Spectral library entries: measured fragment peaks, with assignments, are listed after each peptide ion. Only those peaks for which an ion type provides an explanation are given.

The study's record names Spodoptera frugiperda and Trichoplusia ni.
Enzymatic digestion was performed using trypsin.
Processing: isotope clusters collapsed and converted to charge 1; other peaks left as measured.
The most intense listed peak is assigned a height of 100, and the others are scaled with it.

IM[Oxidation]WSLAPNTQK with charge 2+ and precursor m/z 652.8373
129.10   27 (y1-H2O)
130.09   12 (y1-NH3)
147.11   22 (y1)
159.09   18 (imm. W)
197.13   27 (b2-CH4SO)
261.13   50 (b2)
313.15   11 (internal-PNT)
358.21   11 (y3-H2O)
376.22   15 (y3)
403.15   4 (internal-M[Oxidation]WS-H2O)
421.15   5 (internal-M[Oxidation]WS)
441.21   12 (internal-PNTQ)
490.26   4 (y4)
516.23   6 (b4-H2O)
569.30   9 (y5-H2O)
570.29   13 (y5-NH3)
587.31   100 (y5)
658.35   32 (y6)
771.44   15 (y7)
840.46   5 (y8-H2O)
858.47   29 (y8)
1044.55   34 (y9)
Est. probability: 99%

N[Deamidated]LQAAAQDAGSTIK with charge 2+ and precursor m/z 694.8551
115.09   3 (internal-AA-CO)
129.07   4 (internal-AG)
129.10   20 (y1-H2O)
130.09   12 (y1-NH3)
143.08   6 (internal-AA)
147.11   26 (y1)
172.11   12 (internal-QA-CO)
187.07   3 (internal-DA)
187.14   4 (internal-TI-CO)
197.13   3 (internal-TI-H2O)
200.10   29 (internal-QA)
201.12   100 (a2)
214.12   4 (internal-AAA)
215.14   5 (internal-TI)
229.12   36 (b2)
242.15   8 (internal-LQ)
244.09   7 (internal-QD)
260.20   10 (y2)
271.14   14 (internal-QAA)
313.19   4 (internal-LQA)
315.13   10 (internal-AQD)
339.17   6 (b3-H2O)
342.18   5 (internal-QAAA)
357.18   30 (b3)
361.24   12 (y3)
386.17   6 (internal-AAQD)
410.20   4 (b4-H2O)
428.21   17 (b4)
448.28   9 (y4)
471.26   3 (a5)
499.25   8 (b5)
505.30   22 (y5)
576.34   37 (y6)
691.36   32 (y7)
801.41   4 (y8-H2O)
802.40   18 (y8-NH3)
819.42   20 (y8)
890.46   52 (y9)
961.50   57 (y10)
1014.52   4 (y11-H2O)
1032.53   47 (y11)
1142.58   25 (y12-H2O)
1143.57   10 (y12-NH3)
1160.59   4 (y12)
Est. probability: 98%

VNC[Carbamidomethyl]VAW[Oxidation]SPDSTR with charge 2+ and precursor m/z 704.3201
112.09   3 (imm. R-NH3)
133.04   26 (imm. C(cam))
157.11   2 (y1-H2O)
158.09   6 (y1-NH3)
159.09   2 (imm. W)
171.11   4 (internal-VA)
175.12   32 (y1)
185.09   2 (internal-SP)
186.12   5 (a2)
197.09   8 (b2-NH3)
213.09   2 (internal-PD)
214.12   29 (b2)
232.11   25 (internal-C[Carbamidomethyl]V-CO)
247.09   2 (internal-NC[Carbamidomethyl]-CO)
260.11   14 (internal-C[Carbamidomethyl]V)
275.08   16 (internal-NC[Carbamidomethyl])
276.17   3 (y2)
346.15   6 (a3)
357.12   8 (b3-NH3)
363.20   46 (y3)
374.15   53 (b3)
456.20   2 (b4-NH3)
461.20   2 (y4-NH3)
478.23   3 (y4)
544.26   1 (b5)
558.25   8 (y5-NH3)
575.28   28 (y5)
644.30   2 (y6-H2O)
645.28   3 (y6-NH3)
662.31   41 (y6)
846.37   44 (y7-H2O)
864.38   35 (y7)
917.41   6 (y8-H2O)
918.40   4 (y8-NH3)
935.42   100 (y8)
1016.48   2 (y9-H2O)
1034.49   31 (y9)
1194.52   21 (y10)
Est. probability: 90%

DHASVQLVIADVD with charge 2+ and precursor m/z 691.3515
110.07   7 (imm. H)
134.04   2 (y1)
141.07   2 (internal-AS-H2O)
157.13   4 (internal-IA-CO)
159.08   3 (internal-AS)
169.10   1 (internal-SV-H2O)
185.13   9 (internal-IA)
185.16   7 (internal-LV-CO)
187.07   6 (internal-AD)
187.11   25 (internal-SV)
209.10   2 (internal-HA)
213.16   7 (internal-LV)
215.10   14 (y2-H2O)
228.13   2 (internal-VQ)
233.11   18 (y2)
242.15   2 (internal-QL)
253.09   13 (b2)
286.14   6 (internal-ADV)
300.16   27 (internal-IAD)
324.13   15 (b3)
341.22   3 (internal-VQL)
367.18   2 (b7-H2O^2)
386.20   2 (internal-ASVQ)
393.15   7 (b4-H2O)
399.22   6 (internal-VIAD)
401.17   1 (y4-H2O)
411.16   10 (b4)
428.25   2 (internal-SVQL)
482.23   2 (a5)
492.22   18 (b5-H2O)
510.23   10 (b5)
610.29   1 (a6)
620.28   4 (b6-H2O)
638.29   53 (b6)
723.38   8 (a7)
733.36   9 (b7-H2O)
751.37   100 (b7)
822.44   5 (a8)
832.43   4 (b8-H2O)
833.42   4 (b8-NH3)
850.44   75 (b8)
963.53   8 (b9)
1034.56   2 (b10)
1149.59   7 (b11)
Est. probability: 99%